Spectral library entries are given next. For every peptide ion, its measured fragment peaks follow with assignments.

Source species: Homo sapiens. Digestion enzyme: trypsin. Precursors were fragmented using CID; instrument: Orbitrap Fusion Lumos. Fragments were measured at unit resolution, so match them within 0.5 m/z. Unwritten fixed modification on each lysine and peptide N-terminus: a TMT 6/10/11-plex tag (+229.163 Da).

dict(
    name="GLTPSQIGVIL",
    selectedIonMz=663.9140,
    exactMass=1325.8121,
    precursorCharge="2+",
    ions=[(245.2,0.064,"y2"),(376.2,0.015),(401.2,0.015,"y4"),(463.6,0.031),(473.1,0.042),(492.2,0.189),(495.1,0.027),(501.3,0.061,"b3"),(514.2,0.021,"y5"),(527.8,0.028),(532.6,0.015),(539.1,0.018),(540.8,0.020),(541.8,0.764),(547.2,0.019),(549.2,0.040),(578.3,0.056),(584.5,0.026),(598.3,1.000,"b4"),(599.5,0.018,"b4 M+1"),(608.2,0.031),(643.3,0.014),(646.0,0.059),(647.4,0.022),(648.2,0.051),(654.9,0.161,"precursor-H2O++"),(719.1,0.029),(727.4,0.021),(780.3,0.014),(813.3,0.034,"b6"),(826.4,0.031,"y8"),(832.3,0.029),(926.4,0.045,"b7"),(927.6,0.024,"y9"),(983.7,0.059),(1034.1,0.031),(1065.4,0.023),(1066.3,0.019),(1082.5,0.203,"b9"),(1083.6,0.057,"b9 M+1")]
)
Probability: 0.99

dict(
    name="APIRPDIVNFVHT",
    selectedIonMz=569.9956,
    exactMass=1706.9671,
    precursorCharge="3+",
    ions=[(230.3,0.012),(239.2,0.056,"y2-H2O"),(257.2,0.049,"y2"),(334.2,0.022,"b4++"),(376.1,0.017),(391.7,0.012),(440.2,0.161,"b6++"),(455.2,0.011),(457.2,0.010),(496.8,0.021,"b7++"),(498.2,0.013),(515.5,0.024),(521.0,0.056),(524.4,0.028),(529.7,0.010),(530.3,0.356,"b12+++"),(536.3,0.129),(537.0,0.011),(542.2,0.018),(546.2,0.013),(549.2,0.105),(551.2,0.011),(552.1,0.019),(554.6,0.022),(557.6,0.085),(561.1,0.095),(563.4,0.012),(564.0,0.677,"precursor-H2O+++"),(565.2,0.015),(590.7,0.019),(603.4,0.085,"b9++"),(628.7,0.018),(663.0,0.034),(677.0,0.325,"b10++"),(712.5,0.062),(726.5,1.000,"b11++"),(795.0,0.014),(811.3,0.016),(829.3,0.023,"y7"),(874.2,0.012)]
)
Probability: 0.99

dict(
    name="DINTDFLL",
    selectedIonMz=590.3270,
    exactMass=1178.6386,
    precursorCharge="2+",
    ions=[(245.3,0.041,"y2"),(376.2,0.015),(454.3,0.012),(459.3,0.015),(468.2,0.275),(498.1,0.010),(501.6,0.031),(510.6,0.013),(515.8,0.043),(524.1,0.016),(524.8,1.000),(525.9,0.020),(528.8,0.015),(562.0,0.011),(572.2,0.038,"b3"),(581.3,0.156,"precursor-H2O++"),(788.2,0.056,"b5"),(789.2,0.011,"b5 M+1"),(935.3,0.329,"b6"),(936.4,0.068,"b6 M+1"),(1048.4,0.035,"b7"),(1049.5,0.012,"b7 M+1")]
)
Probability: 0.99